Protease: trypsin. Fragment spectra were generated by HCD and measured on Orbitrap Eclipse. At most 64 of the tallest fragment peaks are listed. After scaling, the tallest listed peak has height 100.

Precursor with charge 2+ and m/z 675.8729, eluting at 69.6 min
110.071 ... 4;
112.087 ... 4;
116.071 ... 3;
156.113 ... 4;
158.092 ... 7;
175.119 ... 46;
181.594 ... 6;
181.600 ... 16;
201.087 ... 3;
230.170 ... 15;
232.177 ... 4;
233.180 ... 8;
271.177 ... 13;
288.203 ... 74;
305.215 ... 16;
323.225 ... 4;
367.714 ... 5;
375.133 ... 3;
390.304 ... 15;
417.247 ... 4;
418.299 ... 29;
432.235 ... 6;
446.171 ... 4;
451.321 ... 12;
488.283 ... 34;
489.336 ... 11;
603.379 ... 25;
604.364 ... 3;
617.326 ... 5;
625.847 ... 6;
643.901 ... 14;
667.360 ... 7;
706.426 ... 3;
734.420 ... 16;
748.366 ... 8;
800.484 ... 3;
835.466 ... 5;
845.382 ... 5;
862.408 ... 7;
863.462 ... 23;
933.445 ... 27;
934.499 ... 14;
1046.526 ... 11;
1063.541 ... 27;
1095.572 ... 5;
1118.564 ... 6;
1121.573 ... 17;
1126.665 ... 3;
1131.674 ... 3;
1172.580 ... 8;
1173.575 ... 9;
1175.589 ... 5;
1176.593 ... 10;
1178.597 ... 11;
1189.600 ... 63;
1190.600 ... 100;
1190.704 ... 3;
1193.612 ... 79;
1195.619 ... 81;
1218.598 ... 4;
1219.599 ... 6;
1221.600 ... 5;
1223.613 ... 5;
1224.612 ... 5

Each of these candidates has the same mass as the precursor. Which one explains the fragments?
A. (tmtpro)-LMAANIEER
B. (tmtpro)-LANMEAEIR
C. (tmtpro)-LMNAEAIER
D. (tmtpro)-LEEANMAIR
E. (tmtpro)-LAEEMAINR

The answer is B, (tmtpro)-LANMEAEIR.

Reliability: 0.99
Annotation: 112.087 = imm. R-NH3, 158.092 = y1-NH3, 175.119 = y1, 201.087 = internal EA, 271.177 = y2-NH3, 288.203 = y2, 305.215 = intact tag, 375.133 = internal NME, 390.304 = a1, 417.247 = y3, 418.299 = b1, 446.171 = internal ANME, 488.283 = y4, 489.336 = b2, 603.379 = b3, 617.326 = y5, 667.360 = precursor-NH3++, 706.426 = a4, 734.420 = b4, 748.366 = y6, 835.466 = a5, 845.382 = y7-NH3, 862.408 = y7, 863.462 = b5, 933.445 = y8, 934.499 = b6, 1063.541 = b7